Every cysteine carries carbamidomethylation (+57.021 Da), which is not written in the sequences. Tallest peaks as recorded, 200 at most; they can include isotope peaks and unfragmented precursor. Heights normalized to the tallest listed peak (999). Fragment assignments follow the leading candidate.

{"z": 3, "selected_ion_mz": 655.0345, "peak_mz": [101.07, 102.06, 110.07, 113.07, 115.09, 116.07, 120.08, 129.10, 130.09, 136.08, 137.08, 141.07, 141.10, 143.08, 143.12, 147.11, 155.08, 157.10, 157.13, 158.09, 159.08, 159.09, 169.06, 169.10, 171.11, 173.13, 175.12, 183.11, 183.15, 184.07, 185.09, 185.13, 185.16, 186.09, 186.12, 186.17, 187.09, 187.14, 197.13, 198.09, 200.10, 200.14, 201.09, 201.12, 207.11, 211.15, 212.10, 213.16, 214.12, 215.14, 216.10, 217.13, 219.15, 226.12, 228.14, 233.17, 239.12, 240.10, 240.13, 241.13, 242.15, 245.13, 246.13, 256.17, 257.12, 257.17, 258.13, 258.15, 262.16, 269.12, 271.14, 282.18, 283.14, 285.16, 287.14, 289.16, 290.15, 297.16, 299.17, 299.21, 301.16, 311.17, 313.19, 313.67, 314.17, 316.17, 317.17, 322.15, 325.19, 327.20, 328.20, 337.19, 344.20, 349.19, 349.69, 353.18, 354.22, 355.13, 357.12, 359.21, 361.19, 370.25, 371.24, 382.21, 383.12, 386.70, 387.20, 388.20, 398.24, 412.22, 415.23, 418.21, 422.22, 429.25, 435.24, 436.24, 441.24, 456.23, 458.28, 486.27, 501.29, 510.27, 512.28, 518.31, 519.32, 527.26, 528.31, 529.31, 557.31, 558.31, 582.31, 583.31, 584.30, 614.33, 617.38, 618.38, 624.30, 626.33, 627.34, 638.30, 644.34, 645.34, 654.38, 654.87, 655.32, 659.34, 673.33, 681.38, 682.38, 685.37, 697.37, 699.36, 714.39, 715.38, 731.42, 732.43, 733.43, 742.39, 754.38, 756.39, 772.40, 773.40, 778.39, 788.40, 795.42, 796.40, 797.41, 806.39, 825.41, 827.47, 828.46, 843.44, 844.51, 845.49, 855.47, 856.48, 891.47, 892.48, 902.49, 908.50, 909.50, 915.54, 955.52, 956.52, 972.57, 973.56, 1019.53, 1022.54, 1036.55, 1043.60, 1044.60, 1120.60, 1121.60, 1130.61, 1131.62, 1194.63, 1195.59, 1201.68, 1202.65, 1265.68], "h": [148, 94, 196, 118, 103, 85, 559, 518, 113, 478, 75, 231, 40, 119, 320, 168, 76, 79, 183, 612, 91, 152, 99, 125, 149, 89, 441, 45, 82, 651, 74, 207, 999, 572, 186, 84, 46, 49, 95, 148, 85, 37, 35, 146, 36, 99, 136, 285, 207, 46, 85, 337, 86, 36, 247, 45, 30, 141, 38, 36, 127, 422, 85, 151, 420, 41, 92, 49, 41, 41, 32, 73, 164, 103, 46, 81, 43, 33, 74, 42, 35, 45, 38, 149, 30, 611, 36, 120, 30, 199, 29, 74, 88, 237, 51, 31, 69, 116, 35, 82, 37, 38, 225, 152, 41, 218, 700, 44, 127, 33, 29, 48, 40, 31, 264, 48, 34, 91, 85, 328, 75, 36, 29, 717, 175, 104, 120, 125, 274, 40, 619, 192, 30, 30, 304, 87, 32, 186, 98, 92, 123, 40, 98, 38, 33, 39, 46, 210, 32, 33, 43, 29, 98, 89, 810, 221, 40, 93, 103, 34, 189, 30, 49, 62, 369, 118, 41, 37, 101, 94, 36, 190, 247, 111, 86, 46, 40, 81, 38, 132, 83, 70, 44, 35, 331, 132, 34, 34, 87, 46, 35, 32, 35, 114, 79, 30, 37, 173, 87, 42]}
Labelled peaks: [(175.12, "y1"), (322.15, "y2"), (435.24, "y3"), (582.31, "y4"), (681.38, "y5"), (795.42, "y6"), (908.50, "y7"), (1036.55, "y9"), (1194.63, "y11"), (1265.68, "y12"), (213.16, "b2"), (528.31, "b5"), (158.09, "y1-NH3"), (258.15, "y2-CH4SO"), (371.24, "y3-CH4SO"), (418.21, "y3-NH3"), (518.31, "y4-CH4SO"), (283.14, "y4-NH3++"), (617.38, "y5-CH4SO"), (731.42, "y6-CH4SO"), (778.39, "y6-NH3"), (891.47, "y7-NH3"), (915.54, "y8-CH4SO"), (972.57, "y9-CH4SO"), (1019.53, "y9-NH3"), (510.27, "y9-NH3++"), (1043.60, "y10-CH4SO"), (185.16, "a2"), (198.09, "int. SAG-H2O"), (200.10, "int. AGA"), (216.10, "int. SAG"), (242.15, "int. AAV"), (287.14, "int. ASAG"), (290.15, "int. FAA"), (299.17, "int. ALN"), (313.19, "int. AAVA"), (316.17, "int. PFA"), (327.20, "int. LNV"), (344.20, "int. VPF"), (361.19, "int. NVF"), (387.20, "int. PFAA"), (398.24, "int. ALNV"), (415.23, "int. VPFA"), (486.27, "int. PFAAV"), (557.31, "int. PFAAVA"), (120.08, "imm(F)"), (186.17, "a2 M+1"), (317.17, "int. PFA M+1"), (328.20, "int. LNV M+1"), (388.20, "int. PFAA M+1"), (519.32, "y4-CH4SO M+1"), (558.31, "int. PFAAVA M+1"), (583.31, "y4 M+1"), (682.38, "y5 M+1"), (732.43, "y6-CH4SO M+1"), (733.43, "y6-CH4SO M+2"), (909.50, "y7 M+1"), (1044.60, "y10-CH4SO M+1")]
Proposed peptides: {"LVPFAAVASAGALNVFLM[Oxidation]R": 0.99}
Mods: oxidation on M18
Elemental formula: C91H147N23O23S
Monoisotopic mass: 1962.0761 Da
Intensity explained: 44%
Cleavages seen: 12 of 18
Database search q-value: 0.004
Observed mass: 1962.082 Da

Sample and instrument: Species sampled: Neurospora crassa. Experimental condition: strain: FGSC 2489; genotype: wild type; medium: Vogel's salts, pre-grown on 2% sucrose; treatment: D-xylose; dose: 2 mM; time: 2 minute. Protease used: trypsin. For these measurements the instrument was Q Exactive.